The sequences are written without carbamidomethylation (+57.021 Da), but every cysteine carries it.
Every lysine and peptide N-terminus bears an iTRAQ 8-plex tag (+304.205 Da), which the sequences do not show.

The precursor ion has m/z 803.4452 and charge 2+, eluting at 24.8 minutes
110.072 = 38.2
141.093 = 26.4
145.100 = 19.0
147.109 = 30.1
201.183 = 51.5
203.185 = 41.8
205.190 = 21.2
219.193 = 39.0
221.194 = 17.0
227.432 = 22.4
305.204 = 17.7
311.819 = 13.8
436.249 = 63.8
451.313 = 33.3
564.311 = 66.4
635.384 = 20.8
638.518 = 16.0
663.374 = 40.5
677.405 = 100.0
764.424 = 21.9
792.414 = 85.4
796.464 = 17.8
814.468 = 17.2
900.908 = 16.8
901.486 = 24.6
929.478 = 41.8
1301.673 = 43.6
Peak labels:
451.31  y1
677.41  y3
814.47  y4
436.25  b1
564.31  b2
663.37  b3
792.41  b4
929.48  b5
796.46  y4-H2O
635.38  a3
764.42  a4
110.07  H immonium
Candidate: MQVEHPEK (confident, 99%)
Precursor mass error: -2.9 ppm; Intensity explained: 58%; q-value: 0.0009

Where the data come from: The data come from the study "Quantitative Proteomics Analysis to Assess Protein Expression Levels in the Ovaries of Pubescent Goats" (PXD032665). The biological source of the sample is Capra hircus. The study compares ovarian protein abundance between prepubertal and pubertal goats of an indigenous breed to find proteins linked to puberty onset. Left ovaries from three prepubertal and three pubertal goats were labelled with iTRAQ, pooled and analysed together by LC-MS/MS. The sample: strain: Anhui white goat; material: ovary; itraq mix: prepubertal and pubertal ovaries. Digest: trypsin. Note that the instrument was Q Exactive HF.